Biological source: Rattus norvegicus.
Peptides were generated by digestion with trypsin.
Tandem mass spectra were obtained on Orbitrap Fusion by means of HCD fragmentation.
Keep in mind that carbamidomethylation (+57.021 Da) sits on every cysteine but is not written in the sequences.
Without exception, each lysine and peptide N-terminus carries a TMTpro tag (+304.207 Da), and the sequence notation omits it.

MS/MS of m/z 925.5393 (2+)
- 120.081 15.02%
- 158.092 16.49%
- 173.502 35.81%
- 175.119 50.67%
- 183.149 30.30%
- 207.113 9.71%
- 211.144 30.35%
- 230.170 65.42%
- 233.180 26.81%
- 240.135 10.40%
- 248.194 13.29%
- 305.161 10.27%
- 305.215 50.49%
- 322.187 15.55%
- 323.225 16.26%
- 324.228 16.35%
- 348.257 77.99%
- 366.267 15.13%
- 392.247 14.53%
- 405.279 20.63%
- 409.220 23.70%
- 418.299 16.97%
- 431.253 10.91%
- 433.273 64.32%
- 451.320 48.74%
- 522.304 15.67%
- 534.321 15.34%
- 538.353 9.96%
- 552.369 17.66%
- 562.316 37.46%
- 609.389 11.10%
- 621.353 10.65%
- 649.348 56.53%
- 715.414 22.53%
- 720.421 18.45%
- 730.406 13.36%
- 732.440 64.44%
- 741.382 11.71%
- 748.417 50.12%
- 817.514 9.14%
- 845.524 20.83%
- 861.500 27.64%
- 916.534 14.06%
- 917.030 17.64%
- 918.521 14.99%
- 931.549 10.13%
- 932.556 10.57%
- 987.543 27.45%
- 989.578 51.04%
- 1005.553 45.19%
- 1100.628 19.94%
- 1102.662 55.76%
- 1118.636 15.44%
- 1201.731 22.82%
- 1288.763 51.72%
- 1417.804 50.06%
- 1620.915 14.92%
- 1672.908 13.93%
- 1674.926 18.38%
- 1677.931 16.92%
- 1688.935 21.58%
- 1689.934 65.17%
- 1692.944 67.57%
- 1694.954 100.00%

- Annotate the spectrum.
  175.119 y1, 322.187 y2, 409.220 y3, 522.304 y4, 732.440 y6, 845.524 y7, 932.556 y8, 989.578 y9, 1102.662 y10, 1201.731 y11, 1288.763 y12, 1417.804 y13, 433.273 b1, 562.316 b2, 649.348 b3, 748.417 b4, 861.500 b5, 918.521 b6, 1005.553 b7, 1118.636 b8, 158.092 y1-NH3, 305.161 y2-NH3, 715.414 y6-NH3, 730.406 b4-H2O, 987.543 b7-H2O, 1100.628 b8-H2O, 405.279 a1, 534.321 a2, 621.353 a3, 720.421 a4, 916.534 precursor-H2O++, 917.030 precursor-NH3++, 183.149 internal IP-CO, 211.144 internal IP, 324.228 internal IPL, 120.081 Imm-F, 305.215 tag ion

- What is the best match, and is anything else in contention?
  1. QESVLGSIPLLSFR [0.99]